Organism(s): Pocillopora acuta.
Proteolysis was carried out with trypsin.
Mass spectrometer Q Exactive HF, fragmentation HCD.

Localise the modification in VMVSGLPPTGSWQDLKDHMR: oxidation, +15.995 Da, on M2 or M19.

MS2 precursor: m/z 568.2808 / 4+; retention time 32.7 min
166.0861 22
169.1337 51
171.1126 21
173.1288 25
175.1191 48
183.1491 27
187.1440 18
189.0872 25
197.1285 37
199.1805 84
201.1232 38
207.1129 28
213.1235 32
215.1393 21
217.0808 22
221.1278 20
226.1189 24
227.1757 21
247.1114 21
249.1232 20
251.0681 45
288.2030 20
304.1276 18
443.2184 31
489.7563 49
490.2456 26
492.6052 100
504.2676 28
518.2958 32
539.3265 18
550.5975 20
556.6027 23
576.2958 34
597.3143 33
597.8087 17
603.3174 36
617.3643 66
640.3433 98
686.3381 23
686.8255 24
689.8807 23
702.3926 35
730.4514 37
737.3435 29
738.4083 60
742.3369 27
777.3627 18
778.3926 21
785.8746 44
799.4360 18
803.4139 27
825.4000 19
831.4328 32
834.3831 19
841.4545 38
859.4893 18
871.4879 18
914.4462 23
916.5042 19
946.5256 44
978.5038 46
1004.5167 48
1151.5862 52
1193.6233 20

Result: site M2, VM(ox)VSGLPPTGSWQDLKDHMR. y3 at 443.2184, b6 at 603.3174 and y13^2+ at 785.8746 can be explained by M2 but not by M19.

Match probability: 0.99
Peak annotations: 175.1191 -> y1 | 785.8746 -> y13^2+ | 603.3174 -> b6 | 443.2184 -> y3 | 737.3435 -> y12^2+ | 686.8255 -> y11^2+ | 686.3381 -> y5 | 914.4462 -> y7 | 556.6027 -> y14^3+ | 247.1114 -> b2 | 825.4000 -> y14-18^2+ | 777.3627 -> y13-17^2+